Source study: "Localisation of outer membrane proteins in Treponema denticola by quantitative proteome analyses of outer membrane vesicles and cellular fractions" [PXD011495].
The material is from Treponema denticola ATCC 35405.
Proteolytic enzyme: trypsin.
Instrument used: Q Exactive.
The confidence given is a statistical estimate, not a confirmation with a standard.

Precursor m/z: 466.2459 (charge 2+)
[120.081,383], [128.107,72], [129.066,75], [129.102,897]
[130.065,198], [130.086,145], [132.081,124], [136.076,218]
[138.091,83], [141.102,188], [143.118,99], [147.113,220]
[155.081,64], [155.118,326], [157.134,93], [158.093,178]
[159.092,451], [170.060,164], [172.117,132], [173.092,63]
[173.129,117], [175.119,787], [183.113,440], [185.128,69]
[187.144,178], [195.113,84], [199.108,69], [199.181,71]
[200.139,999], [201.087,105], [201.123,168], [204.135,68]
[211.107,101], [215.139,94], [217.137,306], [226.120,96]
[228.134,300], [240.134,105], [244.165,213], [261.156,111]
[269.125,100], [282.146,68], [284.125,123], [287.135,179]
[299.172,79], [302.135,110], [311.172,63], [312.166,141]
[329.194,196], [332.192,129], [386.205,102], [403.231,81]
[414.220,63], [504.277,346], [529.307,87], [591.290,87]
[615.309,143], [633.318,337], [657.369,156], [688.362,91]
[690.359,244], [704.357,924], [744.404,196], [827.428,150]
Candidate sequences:
* NLAETVER (99%)
Calculated mass: 930.4771 Da; Source protein: Flagellar biosynthesis protein FlhF (flhF, Q3V8B4); Protein's organism: Treponema denticola; Measured neutral mass: 930.477 Da
Fragment assignments:
158.093  y1-NH3
175.119  y1
200.139  a2
211.107  b2-NH3
228.134  b2
282.146  b3-NH3
284.125  int. AET-H2O
287.135  y2-NH3
299.172  b3
302.135  int. AET
386.205  y3-NH3
403.231  y3
504.277  y4
615.309  y5-H2O
633.318  y5
704.357  y6